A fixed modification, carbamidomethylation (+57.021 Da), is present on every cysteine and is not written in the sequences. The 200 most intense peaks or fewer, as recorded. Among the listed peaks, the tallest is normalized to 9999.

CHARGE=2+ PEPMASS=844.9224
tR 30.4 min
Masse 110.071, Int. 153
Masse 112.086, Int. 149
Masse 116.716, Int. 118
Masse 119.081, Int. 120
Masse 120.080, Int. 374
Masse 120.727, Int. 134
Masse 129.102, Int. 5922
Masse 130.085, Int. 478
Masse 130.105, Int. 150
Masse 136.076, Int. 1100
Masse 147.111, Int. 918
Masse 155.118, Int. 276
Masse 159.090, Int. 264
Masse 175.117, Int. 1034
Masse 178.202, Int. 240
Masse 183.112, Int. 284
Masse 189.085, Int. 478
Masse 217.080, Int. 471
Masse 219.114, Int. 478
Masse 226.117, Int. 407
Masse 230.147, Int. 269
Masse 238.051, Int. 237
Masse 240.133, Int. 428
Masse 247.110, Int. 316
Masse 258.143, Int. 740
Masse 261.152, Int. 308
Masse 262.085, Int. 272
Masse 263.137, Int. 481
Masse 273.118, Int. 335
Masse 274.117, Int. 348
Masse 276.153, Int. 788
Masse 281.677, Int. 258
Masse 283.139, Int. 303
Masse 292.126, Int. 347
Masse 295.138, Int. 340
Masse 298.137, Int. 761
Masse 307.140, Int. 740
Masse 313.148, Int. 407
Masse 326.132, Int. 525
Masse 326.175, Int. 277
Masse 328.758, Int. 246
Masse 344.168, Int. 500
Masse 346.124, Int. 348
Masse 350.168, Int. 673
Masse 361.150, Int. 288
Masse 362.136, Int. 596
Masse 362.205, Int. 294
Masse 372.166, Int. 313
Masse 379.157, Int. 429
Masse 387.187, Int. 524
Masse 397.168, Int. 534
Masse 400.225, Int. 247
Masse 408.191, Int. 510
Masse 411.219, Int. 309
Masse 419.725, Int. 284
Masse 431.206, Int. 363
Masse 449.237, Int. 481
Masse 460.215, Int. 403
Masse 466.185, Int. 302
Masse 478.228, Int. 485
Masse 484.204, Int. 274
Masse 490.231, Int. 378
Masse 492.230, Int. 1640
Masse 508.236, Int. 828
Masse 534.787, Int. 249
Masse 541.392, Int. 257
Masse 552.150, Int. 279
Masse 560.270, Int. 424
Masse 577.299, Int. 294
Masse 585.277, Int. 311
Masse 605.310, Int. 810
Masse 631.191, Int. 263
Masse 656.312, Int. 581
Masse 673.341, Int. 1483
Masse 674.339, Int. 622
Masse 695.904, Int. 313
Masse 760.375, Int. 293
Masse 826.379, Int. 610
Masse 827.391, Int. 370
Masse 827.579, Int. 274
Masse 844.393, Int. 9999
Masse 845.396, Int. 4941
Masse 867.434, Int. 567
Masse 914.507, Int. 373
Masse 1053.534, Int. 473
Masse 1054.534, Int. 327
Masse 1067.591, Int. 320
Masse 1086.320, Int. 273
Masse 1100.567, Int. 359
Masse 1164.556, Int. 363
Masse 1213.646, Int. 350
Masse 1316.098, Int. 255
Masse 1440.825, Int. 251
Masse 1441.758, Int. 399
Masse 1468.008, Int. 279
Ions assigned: y(1) +K (147.111), y(2) +E (276.153), y(4) +SE (492.230), y(5) +I (605.310), y(7) +YV (867.434), y(9) +SV (1053.534), b(2) +DT (217.080), b(4) +KY (508.236), y(1)-H2O (129.102), y(1)-NH3 (130.085), y(2)-H2O (258.143), y(3)-H2O (387.187), y(10)-NH3 (1164.556), b(4)-H2O (490.231), a(2) (189.085), internal SVY (350.168), internal YQS-H2O (361.150), internal VYV (362.205), internal YQS (379.157), internal SVYV (449.237), internal YQSV (478.228), immonium Y (136.076), y(1)-H2O iso1 (130.105), y(9) iso1 (1054.534)
Candidate peptides:
#1 DTKYQSVYVISEEK: 0.99
Modified residues: none
Elemental formula: C75H117N17O27
Neutral mass: 1687.830 Da
Residues whose order the peaks leave open: D1-T2, K3-Y4, S6-V7, Y8-V9, S11-E12

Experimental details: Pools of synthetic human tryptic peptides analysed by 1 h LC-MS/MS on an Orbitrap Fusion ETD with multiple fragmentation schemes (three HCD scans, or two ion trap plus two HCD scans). These are HCD spectra. Material: synthetic peptides.